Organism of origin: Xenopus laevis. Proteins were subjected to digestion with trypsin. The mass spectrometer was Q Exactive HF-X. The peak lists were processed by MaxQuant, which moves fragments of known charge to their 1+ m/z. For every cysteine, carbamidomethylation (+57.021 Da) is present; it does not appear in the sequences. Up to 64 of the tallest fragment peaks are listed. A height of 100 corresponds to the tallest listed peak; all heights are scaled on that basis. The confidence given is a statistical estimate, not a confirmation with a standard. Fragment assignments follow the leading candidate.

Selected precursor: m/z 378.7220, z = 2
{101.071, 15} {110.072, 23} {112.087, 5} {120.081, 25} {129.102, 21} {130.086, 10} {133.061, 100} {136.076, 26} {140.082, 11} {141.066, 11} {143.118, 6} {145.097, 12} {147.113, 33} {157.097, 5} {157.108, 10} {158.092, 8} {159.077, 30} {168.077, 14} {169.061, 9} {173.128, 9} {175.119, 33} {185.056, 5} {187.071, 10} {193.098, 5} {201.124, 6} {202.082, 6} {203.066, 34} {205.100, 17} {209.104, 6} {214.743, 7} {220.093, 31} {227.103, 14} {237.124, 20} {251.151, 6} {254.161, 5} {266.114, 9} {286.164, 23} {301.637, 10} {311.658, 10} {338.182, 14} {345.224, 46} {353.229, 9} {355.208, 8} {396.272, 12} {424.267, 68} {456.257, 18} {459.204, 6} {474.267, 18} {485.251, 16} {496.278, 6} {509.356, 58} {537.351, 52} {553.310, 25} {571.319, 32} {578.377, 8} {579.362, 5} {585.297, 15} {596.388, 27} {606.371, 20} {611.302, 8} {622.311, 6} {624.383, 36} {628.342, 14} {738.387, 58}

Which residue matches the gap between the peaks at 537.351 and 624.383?
Gap of 87.032 observed, consistent with residue mass 87.032 for serine (S).

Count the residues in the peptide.
It contains 7 residues.

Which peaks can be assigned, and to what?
[(133.061, "y1"), (220.093, "y2"), (254.161, "b2"), (353.229, "b3"), (424.267, "b4"), (537.351, "b5"), (624.383, "b6"), (202.082, "y2-H2O"), (203.066, "y2-NH3"), (606.371, "b6-H2O"), (396.272, "a4"), (509.356, "a5"), (596.388, "a6"), (112.087, "imm(R-NH3)")]

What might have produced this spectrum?
RPVALSN
Posterior probability: 0.95

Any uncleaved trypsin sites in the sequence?
The peptide contains none.